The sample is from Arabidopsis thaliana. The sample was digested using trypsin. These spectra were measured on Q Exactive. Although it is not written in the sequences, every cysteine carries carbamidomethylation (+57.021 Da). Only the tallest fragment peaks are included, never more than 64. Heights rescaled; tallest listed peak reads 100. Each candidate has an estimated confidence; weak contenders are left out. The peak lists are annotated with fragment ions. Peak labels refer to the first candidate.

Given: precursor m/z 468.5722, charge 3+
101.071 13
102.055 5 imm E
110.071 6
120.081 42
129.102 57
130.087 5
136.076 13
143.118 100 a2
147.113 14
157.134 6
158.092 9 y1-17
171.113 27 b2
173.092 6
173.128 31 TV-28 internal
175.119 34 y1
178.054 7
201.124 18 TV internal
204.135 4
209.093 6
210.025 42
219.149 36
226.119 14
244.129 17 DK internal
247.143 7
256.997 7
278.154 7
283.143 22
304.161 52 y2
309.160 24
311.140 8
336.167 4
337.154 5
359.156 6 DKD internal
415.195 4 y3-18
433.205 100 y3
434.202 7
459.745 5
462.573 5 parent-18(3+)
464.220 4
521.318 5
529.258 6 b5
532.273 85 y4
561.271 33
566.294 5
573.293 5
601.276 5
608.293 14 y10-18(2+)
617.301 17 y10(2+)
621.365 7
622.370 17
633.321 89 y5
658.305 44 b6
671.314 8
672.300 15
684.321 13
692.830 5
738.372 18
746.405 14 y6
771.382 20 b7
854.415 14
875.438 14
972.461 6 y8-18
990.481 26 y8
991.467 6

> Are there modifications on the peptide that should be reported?
Negative.

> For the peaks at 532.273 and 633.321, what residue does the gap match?
The spacing comes out at 101.048. That corresponds to threonine (T), residue mass 101.048.

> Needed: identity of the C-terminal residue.
R (arginine).

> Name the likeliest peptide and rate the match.
AVDKDELTVEER [0.99]